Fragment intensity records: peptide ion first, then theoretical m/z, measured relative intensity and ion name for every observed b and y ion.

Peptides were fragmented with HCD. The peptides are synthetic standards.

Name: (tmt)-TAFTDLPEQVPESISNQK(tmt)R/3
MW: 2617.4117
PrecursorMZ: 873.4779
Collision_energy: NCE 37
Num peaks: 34
175.1190 9 y1
330.7213 1 y3++
331.2179 14 b1
387.7428 1 y4++
402.2550 17 b2
431.2588 2 y5++
487.8009 1 y6++
531.3169 12 y7++
532.3768 1 y2
549.3234 15 b3
644.3646 40 y9++
650.3711 8 b4
660.4354 2 y3
693.8987 6 y10++
757.9280 4 y11++
765.3980 100 b5
774.4783 2 y4
822.4493 1 y12++
861.5104 7 y5
870.9757 10 y13++
878.4821 65 b6
927.5178 6 y14++
974.5944 2 y6
1035.5551 1 y16++
1061.6265 7 y7
1104.5775 11 b8
1190.6691 3 y8
1222.6573 2 b18++
1232.6360 14 b9
1287.7218 50 y9
1331.7045 3 b10
1386.7903 4 y10
1514.8489 1 y11
1740.9442 3 y13

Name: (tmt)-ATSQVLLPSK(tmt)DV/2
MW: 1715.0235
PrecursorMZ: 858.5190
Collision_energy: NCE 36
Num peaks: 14
301.2073 1 b1
444.2736 1 y6++
590.3711 8 y3
617.3456 36 b4
677.4031 4 y4
716.4140 46 b5
742.4661 8 b10++
774.4559 100 y5
799.9796 28 b11++
829.4981 68 b6
887.5400 23 y6
942.5822 43 b7
1000.6240 15 y7
1099.6924 4 y8

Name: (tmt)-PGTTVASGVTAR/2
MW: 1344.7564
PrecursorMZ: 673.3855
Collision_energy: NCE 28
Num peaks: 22
175.1190 100 y1
246.1561 10 y2
331.1850 4 y7++
347.2037 9 y3
384.2444 25 b2
446.2722 4 y4
485.2921 34 b3
503.2936 9 y5
586.3398 28 b4
590.3256 13 y6
661.3628 30 y7
685.4082 39 b5
756.4453 25 b6
760.4312 25 y8
843.4774 19 b7
861.4789 27 y9
900.4988 22 b8
962.5266 10 y10
999.5672 34 b9
1019.5480 18 y11
1100.6149 16 b10
1171.6520 24 b11

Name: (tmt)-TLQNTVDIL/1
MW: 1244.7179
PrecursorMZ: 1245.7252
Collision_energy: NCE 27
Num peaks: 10
331.2179 7 b1
444.3019 12 b2
572.3605 22 b3
686.4034 18 b4
787.4511 28 b5
802.4305 1 y7
886.5195 44 b6
915.5146 1 y8
1001.5465 100 b7
1114.6306 78 b8

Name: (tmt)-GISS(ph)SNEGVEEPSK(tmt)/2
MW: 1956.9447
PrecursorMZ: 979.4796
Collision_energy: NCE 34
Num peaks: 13
287.1917 26 b1
376.2757 40 y1
400.2757 36 b2
463.3078 6 y2
487.3078 16 b3
560.3605 100 y3
689.4031 19 y4
818.4457 17 y5
917.5141 7 y6
974.5356 19 y7
1103.5781 4 y8
1217.6211 4 y9
1304.6532 5 y10

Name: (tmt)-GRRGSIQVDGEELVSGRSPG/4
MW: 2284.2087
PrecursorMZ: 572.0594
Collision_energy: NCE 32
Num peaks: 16
173.0921 6 y2
280.6430 4 y6++
330.1772 4 y7++
400.2333 19 b9+++
462.2547 10 b11+++
473.2467 23 y5
505.2689 48 b12+++
542.9636 17 b13+++
560.2787 100 y6
599.8463 25 b9++
628.3571 4 b10++
659.3471 40 y7
692.8784 19 b11++
757.3997 90 b12++
772.4312 8 y8
813.9417 35 b13++

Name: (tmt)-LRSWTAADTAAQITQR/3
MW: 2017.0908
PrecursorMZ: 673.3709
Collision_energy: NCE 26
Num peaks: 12
175.1190 11 y1
508.2979 11 b7++
517.3093 11 y4
565.8114 100 b8++
616.3353 22 b9++
645.3679 22 y5
651.8538 22 b10++
687.3724 11 b11++
716.4050 22 y6
751.4017 22 b12++
787.4421 11 y7
888.4897 33 y8

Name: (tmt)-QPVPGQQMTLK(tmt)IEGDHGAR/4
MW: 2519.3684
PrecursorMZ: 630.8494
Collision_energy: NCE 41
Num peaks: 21
175.1190 11 y1
220.6219 1 y4++
246.1561 1 y2
303.1775 5 y3
358.2288 100 b1
440.2365 60 y4
455.2816 16 b2
554.3500 57 b3
606.3383 5 y9++
612.2849 9 y6
662.8804 5 y10++
708.4242 7 b5
713.4042 9 y11++
741.3275 4 y7
778.9244 7 y12++
836.4828 5 b6
842.9537 2 y13++
854.4115 4 y8
935.4938 1 y15++
964.5413 1 b7
984.0201 1 y16++

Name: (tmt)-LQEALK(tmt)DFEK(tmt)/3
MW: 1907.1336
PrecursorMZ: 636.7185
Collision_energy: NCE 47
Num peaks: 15
343.2543 94 b1
376.2757 71 y1
471.3128 66 b2
505.3183 28 y2
562.8394 4 y5++
571.3709 5 b6++
600.3555 100 b3
619.3815 4 y6++
628.8843 22 b7++
652.3867 72 y3
654.9000 8 y7++
671.3926 80 b4
767.4137 46 y4
784.4766 41 b5
1124.6716 6 y5

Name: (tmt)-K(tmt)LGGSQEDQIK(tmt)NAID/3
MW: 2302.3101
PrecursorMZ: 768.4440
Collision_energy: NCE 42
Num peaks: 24
247.1288 3 y2
294.2177 18 b1++
350.7597 8 b2++
379.2704 11 b3++
407.7812 13 b4++
451.2972 16 b5++
515.3265 23 b6++
579.8478 20 b7++
587.4281 25 b1
637.3613 100 b8++
700.5121 7 b2
701.3906 31 b9++
757.5336 5 b3
757.9326 8 b10++
789.4668 16 y5
814.5551 5 b4
901.5871 6 b5
902.5508 7 y6
1029.6458 4 b6
1030.6094 4 y7
1145.6364 3 y8
1158.6884 4 b7
1273.7152 15 b8
1401.7738 5 b9

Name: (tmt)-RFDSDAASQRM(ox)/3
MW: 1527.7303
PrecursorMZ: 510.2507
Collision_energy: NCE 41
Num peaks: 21
166.0532 6 y1
193.6393 9 b1++
267.1735 3 b2++
269.1261 2 y4++
322.1544 1 y2
324.6870 100 b3++
368.2030 7 b4++
386.2713 3 b1
425.7165 79 b5++
450.2129 1 y3
461.2350 88 b6++
496.7536 23 b7++
537.2449 6 y4
540.2696 16 b8++
604.2989 13 b9++
608.2820 4 y5
648.3667 3 b3
679.3192 4 y6
850.4257 5 b5
921.4628 3 b6
992.4999 3 b7